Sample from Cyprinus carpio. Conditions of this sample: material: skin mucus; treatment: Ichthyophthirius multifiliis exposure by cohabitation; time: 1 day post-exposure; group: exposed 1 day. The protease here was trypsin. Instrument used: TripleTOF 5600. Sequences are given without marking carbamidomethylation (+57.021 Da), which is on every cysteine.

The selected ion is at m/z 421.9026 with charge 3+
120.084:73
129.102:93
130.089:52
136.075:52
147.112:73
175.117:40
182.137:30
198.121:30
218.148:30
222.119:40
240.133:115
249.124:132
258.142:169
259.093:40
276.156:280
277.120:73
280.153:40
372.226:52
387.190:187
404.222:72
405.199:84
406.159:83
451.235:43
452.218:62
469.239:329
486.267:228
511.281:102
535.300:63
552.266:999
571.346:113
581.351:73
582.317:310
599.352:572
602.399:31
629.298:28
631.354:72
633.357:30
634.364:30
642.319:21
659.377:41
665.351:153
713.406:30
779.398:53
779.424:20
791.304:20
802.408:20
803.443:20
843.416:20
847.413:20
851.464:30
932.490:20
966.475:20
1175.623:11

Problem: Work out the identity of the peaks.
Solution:
- y1-18, 129.102
- y1, 147.112
- int FE-28, 249.124
- y2-18, 258.142
- int EE, 259.093
- y2, 276.156
- int FE, 277.120
- b4, 372.226
- y3-18, 387.190
- y3, 405.199
- int FEE, 406.159
- b5-17, 469.239
- b5, 486.267
- y4, 552.266
- b6, 599.352
- y5, 665.351

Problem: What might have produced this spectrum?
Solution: KATANLIFEEK
Assignment confidence: 99%

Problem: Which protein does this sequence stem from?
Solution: Receptor expression-enhancing protein (reep5, A0A9Q9WR37), residues 176 to 186; number of other genes with the same peptide: 2.

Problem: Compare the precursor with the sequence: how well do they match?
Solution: Calc. m/z 421.9030, error -0.9 ppm.

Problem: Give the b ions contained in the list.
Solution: b4, b5 and b6.